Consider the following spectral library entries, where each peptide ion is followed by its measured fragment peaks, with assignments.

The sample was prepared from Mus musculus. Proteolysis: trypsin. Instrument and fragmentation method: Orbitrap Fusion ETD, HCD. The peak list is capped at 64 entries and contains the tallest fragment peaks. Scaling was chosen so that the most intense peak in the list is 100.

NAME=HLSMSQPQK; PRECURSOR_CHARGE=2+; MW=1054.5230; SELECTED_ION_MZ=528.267
Peak m/z	norm. int.	Annotation
127.09	9
129.10	47	y(1)-H2O
130.09	18	y(1)-NH3
136.08	11
138.07	13
147.11	26	y(1)
173.58	100
175.12	41
178.13	10
186.09	8
217.13	8
220.11	7
223.16	63	a(2)
226.12	25
237.13	17
245.13	9
248.15	10
249.10	7
251.15	58	b(2)
263.14	9
266.16	56
283.14	34
312.18	18
337.19	12
354.21	16	y(3)-H2O
355.20	8	y(3)-NH3
372.22	62	y(3)
382.21	30
396.20	17
397.21	21
399.24	26
408.19	24
414.21	10
415.21	13
436.22	13
469.22	11	b(4)
471.74	7
483.26	10	y(4)-NH3
500.28	95	y(4)
510.28	10
511.24	20
519.27	24	precursor-H2O++
573.29	8
615.32	9
627.33	26
640.30	7
666.31	11	b(6)-H2O
667.29	10	b(6)-NH3
667.40	8
684.32	25	b(6)
706.32	9
713.38	12
774.39	7
804.41	8
805.39	58	y(7)
815.38	22
818.39	12
820.41	14
831.43	7
871.44	10
910.47	17
918.47	24	y(8)
919.47	27	y(8) isotope
928.46	11
Probability correct: 0.99